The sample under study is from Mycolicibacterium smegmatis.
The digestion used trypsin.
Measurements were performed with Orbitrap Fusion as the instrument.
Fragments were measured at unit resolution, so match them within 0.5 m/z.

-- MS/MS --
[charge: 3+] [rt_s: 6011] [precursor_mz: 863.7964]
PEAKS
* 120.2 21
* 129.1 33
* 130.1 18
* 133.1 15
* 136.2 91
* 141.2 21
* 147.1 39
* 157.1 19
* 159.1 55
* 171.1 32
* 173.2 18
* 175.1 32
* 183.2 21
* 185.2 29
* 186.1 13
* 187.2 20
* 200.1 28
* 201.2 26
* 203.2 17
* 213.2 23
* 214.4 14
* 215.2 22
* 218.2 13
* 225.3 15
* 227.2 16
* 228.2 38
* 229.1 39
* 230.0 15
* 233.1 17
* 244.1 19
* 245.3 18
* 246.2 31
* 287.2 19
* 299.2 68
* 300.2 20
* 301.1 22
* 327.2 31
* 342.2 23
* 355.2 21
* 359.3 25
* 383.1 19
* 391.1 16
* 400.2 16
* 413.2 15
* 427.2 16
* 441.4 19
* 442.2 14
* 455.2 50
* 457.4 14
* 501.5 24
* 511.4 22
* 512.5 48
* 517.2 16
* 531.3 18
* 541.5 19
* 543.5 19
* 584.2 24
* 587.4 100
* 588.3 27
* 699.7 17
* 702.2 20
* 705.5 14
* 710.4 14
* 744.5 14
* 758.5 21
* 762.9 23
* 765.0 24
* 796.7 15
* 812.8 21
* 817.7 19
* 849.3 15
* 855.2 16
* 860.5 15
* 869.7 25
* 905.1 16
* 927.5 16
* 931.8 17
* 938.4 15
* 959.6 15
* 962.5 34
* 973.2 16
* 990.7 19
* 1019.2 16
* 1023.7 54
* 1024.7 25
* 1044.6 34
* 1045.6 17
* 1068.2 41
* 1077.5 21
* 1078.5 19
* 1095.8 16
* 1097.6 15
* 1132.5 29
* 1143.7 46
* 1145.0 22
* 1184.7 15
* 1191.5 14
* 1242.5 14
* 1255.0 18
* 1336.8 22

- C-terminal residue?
  Lysine, written K.

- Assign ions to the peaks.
  147.1 y1 +K, 246.2 y2 +V, 359.3 y3 +L, 587.4 y5 +PM, 869.7 y16²⁺, 905.1 y17²⁺ +A, 962.5 y18²⁺ +N, 1068.2 y20²⁺ +VL, 327.2 b2 +YY, 455.2 b3 +Q, 129.1 y1-H2O, 228.2 y2-H2O, 299.2 a2, 427.2 a3, 136.2 imm. Y, 588.3 y5+i

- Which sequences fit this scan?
  YYQVLNALVDRPEALAADPMLVK
Conf.: 99%

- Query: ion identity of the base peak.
  m/z 587.4 is due to y5, that is, the last 5 residues (PMLVK), charge 1+.